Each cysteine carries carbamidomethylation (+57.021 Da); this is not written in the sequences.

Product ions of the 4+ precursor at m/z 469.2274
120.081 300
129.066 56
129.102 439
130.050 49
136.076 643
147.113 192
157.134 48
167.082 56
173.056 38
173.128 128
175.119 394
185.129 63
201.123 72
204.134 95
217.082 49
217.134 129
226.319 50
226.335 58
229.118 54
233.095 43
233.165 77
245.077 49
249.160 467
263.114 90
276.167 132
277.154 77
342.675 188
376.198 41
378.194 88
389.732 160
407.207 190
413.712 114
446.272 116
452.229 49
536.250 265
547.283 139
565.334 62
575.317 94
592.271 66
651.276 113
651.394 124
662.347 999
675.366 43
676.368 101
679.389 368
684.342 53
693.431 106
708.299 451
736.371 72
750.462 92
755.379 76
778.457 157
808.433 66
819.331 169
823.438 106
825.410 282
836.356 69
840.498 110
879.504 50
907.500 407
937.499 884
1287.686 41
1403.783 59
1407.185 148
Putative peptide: KIHGGSVVEMQGDEMTR (almost certain)
Modified residues: none; Elemental formula: C76H128N24O27S2; Mass error: -0.9 ppm; Share of listed intensity explained: 30%; Cleavages seen: 10 of 16; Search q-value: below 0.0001
Fragment matches: 175.119 (y1); 276.167 (y2); 389.732 (b8²⁺); 407.207 (y3); 536.250 (y4); 651.276 (y5); 651.394 (a7); 679.389 (b7); 708.299 (y6); 750.462 (a8); 778.457 (b8); 819.331 (y7-NH3); 836.356 (y7); 879.504 (a9); 907.500 (b9)
Probable second peptide in the scan: LYSESLAR, charge 2, m/z 469.75; its peaks: 277.154 (b2); 446.272 (y4); 575.317 (y5); 662.347 (y6); 825.410 (y7)

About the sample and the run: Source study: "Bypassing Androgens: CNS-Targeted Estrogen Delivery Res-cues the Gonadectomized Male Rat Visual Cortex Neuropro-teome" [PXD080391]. This one is from Rattus norvegicus. The sample: strain: Brown Norway; material: visual cortex; treatment: orchiectomy. Peptides were produced with trypsin as the protease. MS instrument: Orbitrap Exploris 480.